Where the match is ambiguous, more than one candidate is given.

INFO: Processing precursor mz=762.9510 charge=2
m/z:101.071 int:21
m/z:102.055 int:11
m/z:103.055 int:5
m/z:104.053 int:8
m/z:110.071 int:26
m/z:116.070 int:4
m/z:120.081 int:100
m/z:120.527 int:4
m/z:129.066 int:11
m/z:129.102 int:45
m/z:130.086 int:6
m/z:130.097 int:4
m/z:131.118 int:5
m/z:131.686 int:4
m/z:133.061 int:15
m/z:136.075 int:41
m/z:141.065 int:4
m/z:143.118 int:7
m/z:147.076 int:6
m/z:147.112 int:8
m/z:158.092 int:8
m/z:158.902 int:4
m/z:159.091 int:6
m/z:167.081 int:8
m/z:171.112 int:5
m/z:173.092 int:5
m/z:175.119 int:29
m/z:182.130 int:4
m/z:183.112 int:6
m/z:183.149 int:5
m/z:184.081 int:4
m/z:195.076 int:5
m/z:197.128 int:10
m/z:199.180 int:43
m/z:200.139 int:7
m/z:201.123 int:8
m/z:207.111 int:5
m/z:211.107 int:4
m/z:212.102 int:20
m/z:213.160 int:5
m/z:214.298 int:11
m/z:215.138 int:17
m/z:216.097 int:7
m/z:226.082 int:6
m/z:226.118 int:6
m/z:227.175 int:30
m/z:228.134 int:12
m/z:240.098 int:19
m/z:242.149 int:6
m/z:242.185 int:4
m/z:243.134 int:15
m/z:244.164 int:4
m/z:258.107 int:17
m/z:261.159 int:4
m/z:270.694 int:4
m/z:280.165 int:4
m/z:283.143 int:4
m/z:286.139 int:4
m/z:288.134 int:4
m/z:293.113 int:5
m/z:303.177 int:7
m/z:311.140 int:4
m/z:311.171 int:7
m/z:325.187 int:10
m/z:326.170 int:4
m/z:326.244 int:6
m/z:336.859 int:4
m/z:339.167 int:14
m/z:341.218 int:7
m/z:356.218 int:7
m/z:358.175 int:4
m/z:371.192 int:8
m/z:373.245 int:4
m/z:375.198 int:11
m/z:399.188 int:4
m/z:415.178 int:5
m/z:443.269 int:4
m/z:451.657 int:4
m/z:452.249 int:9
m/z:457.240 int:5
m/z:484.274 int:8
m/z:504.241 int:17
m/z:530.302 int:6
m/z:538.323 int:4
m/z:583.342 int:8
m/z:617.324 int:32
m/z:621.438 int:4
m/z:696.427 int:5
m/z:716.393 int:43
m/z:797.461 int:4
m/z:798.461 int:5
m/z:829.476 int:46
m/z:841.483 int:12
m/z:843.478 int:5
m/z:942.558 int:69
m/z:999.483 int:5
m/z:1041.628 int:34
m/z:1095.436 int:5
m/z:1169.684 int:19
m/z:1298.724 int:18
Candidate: LLEQVLLVLEAER (very strong, 99%)
Modifications: none | Molecular formula: C69H121N17O21 | Theoretical neutral mass: 1523.8923 Da | Mass error: -3.2 ppm | Intensity explained: 41% | Cleavages seen: 10 of 12 | Source protein: Nucleolar protein 9 (Nop9, Q8BMC4) | Residues: 331-343 | Measured neutral mass: 1523.887 Da | Order taken from the database: A11-E12
Fragment ions:
immonium Q 101.071
immonium E 102.055
y1-NH3 158.092
y1 175.119
a2 199.180
b2 227.175
int(VLL) 326.244
int(QVL) 341.218
b3 356.218
y3-NH3 358.175
int(LEQ) 371.192
y3 375.198
b4 484.274
y4 504.241
b5 583.342
y5 617.324
b6 696.427
y6 716.393
y7 829.476
y8 942.558
y9 1041.628
y10 1169.684
y11 1298.724

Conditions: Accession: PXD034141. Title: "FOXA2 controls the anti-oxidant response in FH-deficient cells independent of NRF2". The sample derives from Mus musculus. Conditions of this sample: strain: Fh1fl/fl cell line; material: cells; genotype: wild type (Fh1 floxed); time: 48 hours culture; extract: RIME immunoprecipitation, on-bead tryptic digest. Proteolysis: trypsin. Precursors were fragmented using HCD; instrument: Q Exactive HF.